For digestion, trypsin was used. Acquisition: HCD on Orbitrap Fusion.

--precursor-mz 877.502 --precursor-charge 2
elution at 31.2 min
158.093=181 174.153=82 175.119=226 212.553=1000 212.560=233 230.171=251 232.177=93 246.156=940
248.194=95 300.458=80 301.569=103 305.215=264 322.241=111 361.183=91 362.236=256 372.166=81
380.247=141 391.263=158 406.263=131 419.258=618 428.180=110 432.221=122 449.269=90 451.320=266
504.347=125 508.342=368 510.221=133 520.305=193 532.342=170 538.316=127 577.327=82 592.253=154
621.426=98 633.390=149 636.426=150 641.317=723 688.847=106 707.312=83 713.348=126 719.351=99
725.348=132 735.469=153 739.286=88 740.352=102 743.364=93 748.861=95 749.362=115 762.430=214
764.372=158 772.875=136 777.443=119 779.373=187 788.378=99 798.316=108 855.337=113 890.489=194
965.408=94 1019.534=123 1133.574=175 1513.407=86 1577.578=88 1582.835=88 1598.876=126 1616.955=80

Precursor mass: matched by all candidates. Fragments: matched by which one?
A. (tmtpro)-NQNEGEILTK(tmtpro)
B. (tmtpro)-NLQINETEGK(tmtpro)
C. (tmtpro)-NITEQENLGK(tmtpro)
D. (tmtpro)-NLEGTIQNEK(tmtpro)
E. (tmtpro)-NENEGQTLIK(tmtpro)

Option C: (tmtpro)-NITEQENLGK(tmtpro).

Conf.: secure
Annotation: 451.320 is y1 | 508.342 is y2 | 621.426 is y3 | 735.469 is y4 | 419.258 is b1 | 532.342 is b2 | 633.390 is b3 | 762.430 is b4 | 890.489 is b5 | 1019.534 is b6 | 1133.574 is b7 | 391.263 is a1 | 504.347 is a2 | 305.215 is cleaved tag